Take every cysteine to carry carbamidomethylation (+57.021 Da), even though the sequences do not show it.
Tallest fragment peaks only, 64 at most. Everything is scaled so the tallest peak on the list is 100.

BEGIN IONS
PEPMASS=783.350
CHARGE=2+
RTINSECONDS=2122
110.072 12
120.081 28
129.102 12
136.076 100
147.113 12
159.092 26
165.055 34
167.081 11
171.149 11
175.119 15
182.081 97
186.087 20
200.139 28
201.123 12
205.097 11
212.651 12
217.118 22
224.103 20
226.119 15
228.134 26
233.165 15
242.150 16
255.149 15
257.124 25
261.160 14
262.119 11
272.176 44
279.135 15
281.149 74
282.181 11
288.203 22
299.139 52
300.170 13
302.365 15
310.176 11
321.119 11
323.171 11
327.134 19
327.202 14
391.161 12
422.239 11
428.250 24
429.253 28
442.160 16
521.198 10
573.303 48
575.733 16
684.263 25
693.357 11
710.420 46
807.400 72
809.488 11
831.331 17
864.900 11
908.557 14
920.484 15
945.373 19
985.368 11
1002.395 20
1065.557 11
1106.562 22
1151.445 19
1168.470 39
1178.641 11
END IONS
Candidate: YYDGGQFNGPSVVY - 99%
Modifications: none
Calculated mass: 1564.6834 Da
Backbone bonds with an ion: 8 of 13
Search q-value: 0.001
Observed mass: 1564.685 Da
Peptide ends: one end was not made by the enzyme
Order not shown by the fragments: G4-Q6, P10-V12
Peak assignments: 182.081 = y(1), 281.149 = y(2), 327.134 = b(2), 442.160 = b(3), 684.263 = b(6), 831.331 = b(7), 945.373 = b(8), 1002.395 = b(9), 985.368 = b(9)-NH3, 1168.470 = b(11)-H2O, 299.139 = a(2), 120.081 = immonium F, 136.076 = immonium Y

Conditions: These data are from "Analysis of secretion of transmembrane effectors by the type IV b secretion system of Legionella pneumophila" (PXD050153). Organism of origin: Legionella pneumophila. enzyme=trypsin. Instrument: Q Exactive, HCD.